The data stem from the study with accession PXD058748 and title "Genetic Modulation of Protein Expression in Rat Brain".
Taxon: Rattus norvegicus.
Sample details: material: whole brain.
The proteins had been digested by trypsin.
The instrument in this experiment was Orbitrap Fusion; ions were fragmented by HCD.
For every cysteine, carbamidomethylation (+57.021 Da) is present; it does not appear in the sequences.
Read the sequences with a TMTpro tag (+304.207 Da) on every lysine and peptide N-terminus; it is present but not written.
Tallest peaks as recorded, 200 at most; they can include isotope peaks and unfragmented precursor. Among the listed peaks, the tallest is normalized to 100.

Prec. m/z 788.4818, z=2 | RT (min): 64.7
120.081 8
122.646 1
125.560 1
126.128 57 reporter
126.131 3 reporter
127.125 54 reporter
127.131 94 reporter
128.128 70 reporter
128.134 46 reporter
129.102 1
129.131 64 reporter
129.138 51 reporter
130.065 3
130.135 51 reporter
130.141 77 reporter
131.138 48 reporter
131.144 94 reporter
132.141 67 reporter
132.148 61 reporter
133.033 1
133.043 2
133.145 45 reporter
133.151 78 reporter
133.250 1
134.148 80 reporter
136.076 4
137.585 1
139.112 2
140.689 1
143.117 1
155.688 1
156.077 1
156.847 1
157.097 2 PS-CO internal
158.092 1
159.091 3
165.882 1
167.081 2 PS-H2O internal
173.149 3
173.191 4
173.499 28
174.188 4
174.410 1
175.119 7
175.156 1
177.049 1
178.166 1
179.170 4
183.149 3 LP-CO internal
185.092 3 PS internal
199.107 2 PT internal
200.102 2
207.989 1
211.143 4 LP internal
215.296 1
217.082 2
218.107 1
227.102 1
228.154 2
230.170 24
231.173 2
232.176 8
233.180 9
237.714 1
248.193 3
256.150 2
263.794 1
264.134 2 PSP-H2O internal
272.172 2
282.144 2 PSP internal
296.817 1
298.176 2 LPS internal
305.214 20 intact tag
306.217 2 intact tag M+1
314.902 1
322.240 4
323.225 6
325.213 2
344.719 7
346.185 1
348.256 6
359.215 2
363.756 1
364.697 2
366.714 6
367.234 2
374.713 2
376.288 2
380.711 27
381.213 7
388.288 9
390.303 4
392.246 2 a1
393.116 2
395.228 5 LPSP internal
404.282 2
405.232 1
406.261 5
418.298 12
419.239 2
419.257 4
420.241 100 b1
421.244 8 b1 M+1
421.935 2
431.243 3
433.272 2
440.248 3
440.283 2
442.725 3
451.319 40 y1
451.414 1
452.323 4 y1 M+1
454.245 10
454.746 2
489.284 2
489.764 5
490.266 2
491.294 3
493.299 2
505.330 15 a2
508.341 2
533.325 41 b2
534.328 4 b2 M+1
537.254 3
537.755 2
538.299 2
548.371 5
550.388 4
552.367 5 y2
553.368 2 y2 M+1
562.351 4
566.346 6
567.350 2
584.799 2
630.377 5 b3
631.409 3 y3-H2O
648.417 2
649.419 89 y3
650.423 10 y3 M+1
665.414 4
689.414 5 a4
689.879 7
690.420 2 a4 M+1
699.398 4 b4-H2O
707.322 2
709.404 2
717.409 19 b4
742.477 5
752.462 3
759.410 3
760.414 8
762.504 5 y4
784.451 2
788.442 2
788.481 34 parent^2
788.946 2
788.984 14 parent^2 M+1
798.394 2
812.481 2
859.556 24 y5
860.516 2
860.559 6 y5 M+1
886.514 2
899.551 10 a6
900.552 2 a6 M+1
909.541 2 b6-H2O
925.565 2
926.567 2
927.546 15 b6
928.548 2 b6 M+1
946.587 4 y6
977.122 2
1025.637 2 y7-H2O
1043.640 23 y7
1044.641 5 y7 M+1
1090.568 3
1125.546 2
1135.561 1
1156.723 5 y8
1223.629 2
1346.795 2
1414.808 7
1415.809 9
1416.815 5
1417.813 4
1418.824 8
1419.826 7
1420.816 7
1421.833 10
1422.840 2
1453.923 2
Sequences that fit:
#1 DLPSPLPTK (0.99)
PTMs: only the fixed ones; Formula: C60[13C]14H124N12[15N]4O20; Monoisotopic mass: 1574.9529 Da; Share of listed intensity explained: 77%; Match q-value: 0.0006; Source protein: Cold shock domain-containing protein C2 (Csdc2, Q63430); Taxon: Rattus norvegicus; Measured neutral mass: 1574.949 Da; Residues whose order the peaks leave open: none